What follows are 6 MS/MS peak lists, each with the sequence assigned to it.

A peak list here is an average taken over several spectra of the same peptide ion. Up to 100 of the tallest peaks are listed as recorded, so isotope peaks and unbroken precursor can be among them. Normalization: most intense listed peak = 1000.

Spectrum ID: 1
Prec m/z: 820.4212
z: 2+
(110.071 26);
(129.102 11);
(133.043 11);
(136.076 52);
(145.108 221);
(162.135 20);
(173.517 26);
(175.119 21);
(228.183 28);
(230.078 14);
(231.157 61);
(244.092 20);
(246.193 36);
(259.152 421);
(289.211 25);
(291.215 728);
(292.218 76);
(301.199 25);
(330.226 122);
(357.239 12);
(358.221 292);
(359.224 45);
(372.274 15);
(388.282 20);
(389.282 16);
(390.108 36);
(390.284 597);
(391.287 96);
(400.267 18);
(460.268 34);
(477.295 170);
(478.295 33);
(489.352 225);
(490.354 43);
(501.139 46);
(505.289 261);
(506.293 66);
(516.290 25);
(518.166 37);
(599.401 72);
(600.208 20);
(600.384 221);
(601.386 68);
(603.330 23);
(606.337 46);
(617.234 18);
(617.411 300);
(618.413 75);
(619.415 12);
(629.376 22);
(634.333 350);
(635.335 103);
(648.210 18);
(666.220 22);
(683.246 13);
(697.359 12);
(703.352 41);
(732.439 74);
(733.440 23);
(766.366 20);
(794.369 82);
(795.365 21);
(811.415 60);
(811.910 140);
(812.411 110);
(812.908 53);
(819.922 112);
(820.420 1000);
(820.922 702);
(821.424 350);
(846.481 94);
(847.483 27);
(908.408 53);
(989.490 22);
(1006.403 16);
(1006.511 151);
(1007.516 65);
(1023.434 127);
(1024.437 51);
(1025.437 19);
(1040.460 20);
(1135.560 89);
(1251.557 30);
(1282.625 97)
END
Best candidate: (+144.10)-NVFEC(+57.02)NDQVVK(+144.10) [very strong, 99%]
Modifications: an iTRAQ 4-plex tag on the N-terminus, carbamidomethylation on C5 and an iTRAQ 4-plex tag on K11
Elemental formula: C65[13C]6H114N18[15N]2O22S
Labelled peaks:
291.22: y1
390.28: y2
489.35: y3
617.41: y4
732.44: y5
846.48: y6
1006.51: y7
1135.56: y8
1282.63: y9
259.15: b1
358.22: b2
505.29: b3
634.33: b4
794.37: b5
908.41: b6
1023.43: b7
372.27: y2-H2O
599.40: y4-H2O
600.38: y4-NH3
989.49: y7-NH3
1006.40: b7-NH3
231.16: a1
330.23: a2
477.30: a3
606.34: a4
766.37: a5
811.42: prec-H2O²⁺
811.91: prec-NH3²⁺
820.42: prec²⁺
230.08: int(ND)
244.09: int(DQ)
390.11: int(C(+57.02)ND)
518.17: int(C(+57.02)NDQ)
133.04: immonium C(cam)
145.11: tag ion
292.22: y1 iso1
359.22: b2 iso1
391.29: y2 iso1
478.30: a3 iso1
490.35: y3 iso1
506.29: b3 iso1
601.39: y4-NH3 iso1
618.41: y4 iso1
619.42: y4 iso2
635.34: b4 iso1
733.44: y5 iso1
795.37: b5 iso1
812.41: prec-NH3²⁺ iso1
812.91: prec-NH3²⁺ iso2
820.92: prec²⁺ iso1
821.42: prec²⁺ iso2
847.48: y6 iso1
1007.52: y7 iso1
1024.44: b7 iso1
1025.44: b7 iso2

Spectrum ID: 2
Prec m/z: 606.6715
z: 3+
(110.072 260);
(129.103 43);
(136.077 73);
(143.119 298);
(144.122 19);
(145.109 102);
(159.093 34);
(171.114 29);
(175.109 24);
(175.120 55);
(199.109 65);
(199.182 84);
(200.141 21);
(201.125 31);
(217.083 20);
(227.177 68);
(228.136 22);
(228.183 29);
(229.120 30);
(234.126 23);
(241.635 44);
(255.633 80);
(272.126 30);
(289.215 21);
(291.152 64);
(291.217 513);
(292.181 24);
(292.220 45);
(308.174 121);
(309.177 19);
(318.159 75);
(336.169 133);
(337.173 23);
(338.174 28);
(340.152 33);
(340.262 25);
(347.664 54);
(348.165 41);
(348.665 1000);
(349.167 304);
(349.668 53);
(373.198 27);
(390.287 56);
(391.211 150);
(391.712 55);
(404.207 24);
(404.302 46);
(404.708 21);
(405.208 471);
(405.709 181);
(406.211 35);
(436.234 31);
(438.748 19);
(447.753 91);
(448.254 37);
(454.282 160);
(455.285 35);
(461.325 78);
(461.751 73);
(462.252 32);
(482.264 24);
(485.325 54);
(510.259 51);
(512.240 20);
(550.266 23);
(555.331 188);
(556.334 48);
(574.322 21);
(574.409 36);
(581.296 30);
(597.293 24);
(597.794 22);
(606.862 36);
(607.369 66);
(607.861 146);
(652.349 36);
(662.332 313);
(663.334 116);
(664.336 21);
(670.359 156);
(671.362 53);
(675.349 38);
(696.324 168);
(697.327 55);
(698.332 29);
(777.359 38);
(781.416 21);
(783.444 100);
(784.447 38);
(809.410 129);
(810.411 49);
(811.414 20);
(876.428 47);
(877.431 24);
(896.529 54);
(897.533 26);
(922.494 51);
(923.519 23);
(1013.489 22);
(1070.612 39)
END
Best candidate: (+144.10)-NNHADLILLDTYK(+144.10) [very strong, 99%]
Modifications: an iTRAQ 4-plex tag on the N-terminus and an iTRAQ 4-plex tag on K13
Elemental formula: C76[13C]6H132N20[15N]2O24
Labelled peaks:
291.22: y1
454.28: y2
555.33: y3
670.36: y4
783.44: y5
896.53: y6
373.20: b2
510.26: b3
255.63: b3²⁺
581.30: b4
291.15: b4²⁺
696.32: b5
348.67: b5²⁺
809.41: b6
405.21: b6²⁺
922.49: b7
461.75: b7²⁺
652.35: y4-H2O
340.15: b5-NH3²⁺
482.26: a3
781.42: a6
199.18: int(LI-CO)
201.13: int(DL-CO)
217.08: int(DT)
227.18: int(LI)
229.12: int(DL)
340.26: int(LIL)
455.29: int(DLIL)
110.07: immonium H
136.08: immonium Y
145.11: tag ion
292.22: y1 iso1
349.17: b5²⁺ iso1
349.67: b5²⁺ iso2
405.71: b6²⁺ iso1
406.21: b6²⁺ iso2
462.25: b7²⁺ iso1
556.33: y3 iso1
671.36: y4 iso1
697.33: b5 iso1
698.33: b5 iso2
784.45: y5 iso1
810.41: b6 iso1
811.41: b6 iso2
897.53: y6 iso1

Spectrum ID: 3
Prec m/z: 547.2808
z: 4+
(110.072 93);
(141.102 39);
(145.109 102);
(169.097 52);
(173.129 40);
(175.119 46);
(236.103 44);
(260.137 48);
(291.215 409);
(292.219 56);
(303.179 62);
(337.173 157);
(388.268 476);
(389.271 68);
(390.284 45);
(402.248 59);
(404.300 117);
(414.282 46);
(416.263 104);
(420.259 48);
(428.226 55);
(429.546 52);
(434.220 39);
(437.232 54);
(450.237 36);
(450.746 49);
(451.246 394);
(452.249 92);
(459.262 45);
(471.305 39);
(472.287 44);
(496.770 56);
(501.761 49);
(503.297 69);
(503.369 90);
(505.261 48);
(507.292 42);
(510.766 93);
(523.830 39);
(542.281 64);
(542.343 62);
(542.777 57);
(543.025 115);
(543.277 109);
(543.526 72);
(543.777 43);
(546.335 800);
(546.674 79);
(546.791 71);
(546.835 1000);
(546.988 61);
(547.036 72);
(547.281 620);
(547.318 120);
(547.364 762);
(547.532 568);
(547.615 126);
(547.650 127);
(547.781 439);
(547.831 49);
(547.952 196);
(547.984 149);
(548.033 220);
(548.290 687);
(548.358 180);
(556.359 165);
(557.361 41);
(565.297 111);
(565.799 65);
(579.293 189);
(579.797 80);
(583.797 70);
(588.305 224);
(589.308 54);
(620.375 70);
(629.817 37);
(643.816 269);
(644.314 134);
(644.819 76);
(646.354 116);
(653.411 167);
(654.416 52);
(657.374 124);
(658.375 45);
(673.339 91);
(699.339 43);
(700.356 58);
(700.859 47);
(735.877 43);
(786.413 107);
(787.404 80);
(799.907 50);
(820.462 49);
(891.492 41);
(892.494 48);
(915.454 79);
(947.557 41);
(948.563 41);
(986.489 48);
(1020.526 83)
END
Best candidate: (+144.10)-QREDISFHEIAQHC(+57.02)K(+144.10) [very strong, 99%]
Modifications: an iTRAQ 4-plex tag on the N-terminus, carbamidomethylation on C14 and an iTRAQ 4-plex tag on K15
Elemental formula: C88[13C]6H148N28[15N]2O28S
Labelled peaks:
291.22: y1
451.25: y2
588.31: y3
787.40: y5
450.75: y6²⁺
583.80: y8²⁺
505.26: y11³⁺
673.34: b4
337.17: b4²⁺
437.23: b6²⁺
1020.53: b7
510.77: b7²⁺
579.29: b8²⁺
643.82: b9²⁺
429.55: b9³⁺
700.36: b10²⁺
735.88: b11²⁺
799.91: b12²⁺
434.22: y2-NH3
699.34: y4-NH3
428.23: b6-H2O²⁺
501.76: b7-H2O²⁺
543.03: prec-NH3⁴⁺
547.28: prec⁴⁺
110.07: immonium H
145.11: tag ion
292.22: y1 iso1
452.25: y2 iso1
543.28: prec-NH3⁴⁺ iso1
543.53: prec-NH3⁴⁺ iso2
543.78: prec-NH3⁴⁺ iso3
547.53: prec⁴⁺ iso1
547.78: prec⁴⁺ iso2
579.80: b8²⁺ iso1
589.31: y3 iso1
644.31: b9²⁺ iso1
644.82: b9²⁺ iso2
700.86: b10²⁺ iso1

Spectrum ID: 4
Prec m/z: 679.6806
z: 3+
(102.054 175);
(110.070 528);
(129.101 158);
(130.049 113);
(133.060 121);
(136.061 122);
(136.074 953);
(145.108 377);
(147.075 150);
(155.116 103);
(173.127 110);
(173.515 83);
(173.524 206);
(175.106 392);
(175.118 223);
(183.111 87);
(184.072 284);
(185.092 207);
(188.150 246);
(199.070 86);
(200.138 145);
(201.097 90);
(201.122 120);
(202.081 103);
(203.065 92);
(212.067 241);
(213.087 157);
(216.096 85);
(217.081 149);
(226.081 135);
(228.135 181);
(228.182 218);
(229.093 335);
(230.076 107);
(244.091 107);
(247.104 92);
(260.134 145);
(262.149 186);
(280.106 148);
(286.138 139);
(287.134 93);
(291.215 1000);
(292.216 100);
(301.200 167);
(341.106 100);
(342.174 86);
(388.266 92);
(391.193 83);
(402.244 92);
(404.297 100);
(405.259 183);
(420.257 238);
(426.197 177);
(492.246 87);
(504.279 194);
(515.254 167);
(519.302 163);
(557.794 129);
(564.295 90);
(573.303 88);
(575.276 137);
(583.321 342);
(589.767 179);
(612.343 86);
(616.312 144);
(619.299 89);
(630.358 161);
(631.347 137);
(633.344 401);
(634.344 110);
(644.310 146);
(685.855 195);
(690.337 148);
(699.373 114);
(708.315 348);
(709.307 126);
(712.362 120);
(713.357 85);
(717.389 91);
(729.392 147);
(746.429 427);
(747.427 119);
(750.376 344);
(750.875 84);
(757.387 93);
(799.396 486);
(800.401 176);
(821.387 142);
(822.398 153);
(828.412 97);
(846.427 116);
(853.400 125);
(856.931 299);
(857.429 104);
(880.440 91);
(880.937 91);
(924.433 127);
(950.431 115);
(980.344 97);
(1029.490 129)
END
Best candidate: (+144.10)-M(+15.99)NTSNIENNIINNNK(+144.10) [very strong, 99%]
Modifications: an iTRAQ 4-plex tag on the N-terminus, oxidation on M1 and an iTRAQ 4-plex tag on K15
Elemental formula: C77[13C]6H141N25[15N]2O30S
Labelled peaks:
291.22: y1
405.26: y2
519.30: y3
633.34: y4
746.43: y5
708.32: b5
950.43: b7
616.31: y4-NH3
757.39: y12-NH3²⁺
644.31: b5-CH4SO
102.05: immonium E
145.11: tag ion
292.22: y1 iso1
634.34: y4 iso1
709.31: b5 iso1
747.43: y5 iso1

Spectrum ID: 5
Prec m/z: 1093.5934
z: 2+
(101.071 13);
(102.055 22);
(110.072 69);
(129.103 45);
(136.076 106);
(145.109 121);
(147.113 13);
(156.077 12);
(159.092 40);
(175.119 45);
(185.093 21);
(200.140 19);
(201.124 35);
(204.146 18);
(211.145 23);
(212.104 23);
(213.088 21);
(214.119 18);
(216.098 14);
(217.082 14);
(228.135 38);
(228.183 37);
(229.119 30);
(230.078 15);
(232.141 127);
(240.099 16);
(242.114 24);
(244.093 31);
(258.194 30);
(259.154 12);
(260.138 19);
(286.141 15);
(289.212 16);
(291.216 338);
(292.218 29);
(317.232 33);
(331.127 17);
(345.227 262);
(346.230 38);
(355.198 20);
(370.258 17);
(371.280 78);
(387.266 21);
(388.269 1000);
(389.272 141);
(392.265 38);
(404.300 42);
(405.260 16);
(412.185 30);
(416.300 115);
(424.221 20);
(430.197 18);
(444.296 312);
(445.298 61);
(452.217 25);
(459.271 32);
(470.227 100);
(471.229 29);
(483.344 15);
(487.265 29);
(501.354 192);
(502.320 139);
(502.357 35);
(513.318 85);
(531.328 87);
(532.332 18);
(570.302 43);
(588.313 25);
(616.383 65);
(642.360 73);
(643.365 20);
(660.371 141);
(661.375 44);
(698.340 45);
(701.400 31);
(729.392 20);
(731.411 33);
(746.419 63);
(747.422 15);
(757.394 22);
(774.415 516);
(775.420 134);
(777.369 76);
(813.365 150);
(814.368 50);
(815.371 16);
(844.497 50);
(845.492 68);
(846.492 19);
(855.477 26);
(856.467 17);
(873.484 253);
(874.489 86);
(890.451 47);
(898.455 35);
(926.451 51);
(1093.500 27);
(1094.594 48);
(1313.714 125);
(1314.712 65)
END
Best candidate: (+144.10)-SLVSENVPSGLDIDDIPK(+144.10) [very strong, 99%]
Modifications: an iTRAQ 4-plex tag on the N-terminus and an iTRAQ 4-plex tag on K18
Elemental formula: C90[13C]6H160N22[15N]2O33
Labelled peaks:
291.22: y1
388.27: y2
501.35: y3
616.38: y4
731.41: y5
844.50: y6
1313.71: y11
232.14: b1
345.23: b2
444.30: b3
531.33: b4
660.37: b5
774.42: b6
873.48: b7
370.26: y2-H2O
483.34: y3-H2O
513.32: b4-H2O
642.36: b5-H2O
757.39: b6-NH3
855.48: b7-H2O
204.15: a1
317.23: a2
416.30: a3
746.42: a6
845.49: a7
185.09: int(PS)
201.12: int(LD-CO)
211.15: int(IP)
214.12: int(NV)
216.10: int(EN-CO)
217.08: int(SE)
229.12: int(LD)
242.11: int(PSG)
244.09: int(EN)
286.14: int(GLD)
331.13: int(SEN)
355.20: int(PSGL)
430.20: int(VSEN)
470.23: int(PSGLD)
102.06: immonium E
145.11: tag ion
292.22: y1 iso1
346.23: b2 iso1
389.27: y2 iso1
445.30: b3 iso1
471.23: int(PSGLD) iso1
502.36: y3 iso1
532.33: b4 iso1
643.37: b5-H2O iso1
661.38: b5 iso1
747.42: a6 iso1
775.42: b6 iso1
846.49: a7 iso1
856.47: b7-H2O iso1
874.49: b7 iso1
1314.71: y11 iso1

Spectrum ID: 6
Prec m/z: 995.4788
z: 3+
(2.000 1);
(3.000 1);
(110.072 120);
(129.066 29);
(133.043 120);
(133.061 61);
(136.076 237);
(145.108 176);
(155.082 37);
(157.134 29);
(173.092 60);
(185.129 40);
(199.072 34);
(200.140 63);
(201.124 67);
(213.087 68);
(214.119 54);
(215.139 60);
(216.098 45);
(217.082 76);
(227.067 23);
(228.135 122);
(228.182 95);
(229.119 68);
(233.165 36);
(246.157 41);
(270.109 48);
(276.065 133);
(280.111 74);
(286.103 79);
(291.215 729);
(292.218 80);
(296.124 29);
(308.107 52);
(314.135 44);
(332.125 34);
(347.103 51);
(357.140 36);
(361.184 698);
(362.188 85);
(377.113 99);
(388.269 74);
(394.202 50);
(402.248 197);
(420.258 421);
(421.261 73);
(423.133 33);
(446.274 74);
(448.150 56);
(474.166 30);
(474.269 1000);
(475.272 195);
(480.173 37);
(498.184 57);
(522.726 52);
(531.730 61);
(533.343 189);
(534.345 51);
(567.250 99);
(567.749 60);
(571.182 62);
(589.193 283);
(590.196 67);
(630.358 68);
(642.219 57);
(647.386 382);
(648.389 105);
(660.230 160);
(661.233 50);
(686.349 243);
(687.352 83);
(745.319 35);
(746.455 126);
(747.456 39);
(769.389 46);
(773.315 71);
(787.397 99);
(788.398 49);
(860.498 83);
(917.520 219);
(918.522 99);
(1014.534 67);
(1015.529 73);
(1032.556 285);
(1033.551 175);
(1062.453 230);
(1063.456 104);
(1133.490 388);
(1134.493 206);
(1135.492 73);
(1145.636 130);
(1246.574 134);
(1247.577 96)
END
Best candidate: (+144.10)-TDIPDTC(+57.02)DAIATDC(+57.02)FLNGNVNIEK(+144.10) [very strong, 99%]
Modifications: an iTRAQ 4-plex tag on the N-terminus, carbamidomethylation on C7, carbamidomethylation on C14 and an iTRAQ 4-plex tag on K24
Elemental formula: C120[13C]6H202N32[15N]2O45S2
Labelled peaks:
291.22: y1
420.26: y2
533.34: y3
647.39: y4
746.46: y5
860.50: y6
917.52: y7
246.16: b1
361.18: b2
474.27: b3
686.35: b5
787.40: b6
1062.45: b8
1133.49: b9
1246.57: b10
402.25: y2-H2O
630.36: y4-NH3
1014.53: y8-NH3
769.39: b6-H2O
446.27: a3
155.08: int(AT-H2O)
157.13: int(AI-CO)
173.09: int(AT)
185.13: int(AI)
199.07: int(DT-H2O)
200.14: int(LN-CO)
201.12: int(DI-CO)
213.09: int(PD)
214.12: int(NV)
217.08: int(DT)
228.14: int(LN)
229.12: int(DI)
276.07: int(C(+57.02)D)
280.11: int(C(+57.02)F-CO)
296.12: int(PDT-H2O)
308.11: int(C(+57.02)F)
314.14: int(PDT)
347.10: int(C(+57.02)DA)
377.11: int(DTC(+57.02))
423.13: int(DC(+57.02)F)
448.15: int(TC(+57.02)DA)
474.17: int(PDTC(+57.02))
589.19: int(PDTC(+57.02)D)
660.23: int(PDTC(+57.02)DA)
133.04: immonium C(cam)
145.11: tag ion
292.22: y1 iso1
362.19: b2 iso1
421.26: y2 iso1
475.27: b3 iso1
534.35: y3 iso1
590.20: int(PDTC(+57.02)D) iso1
648.39: y4 iso1
661.23: int(PDTC(+57.02)DA) iso1
687.35: b5 iso1
747.46: y5 iso1
788.40: b6 iso1
918.52: y7 iso1
1015.53: y8-NH3 iso1
1063.46: b8 iso1
1134.49: b9 iso1
1135.49: b9 iso2
1247.58: b10 iso1

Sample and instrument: The material is from Plasmodium falciparum. Fragmentation by HCD.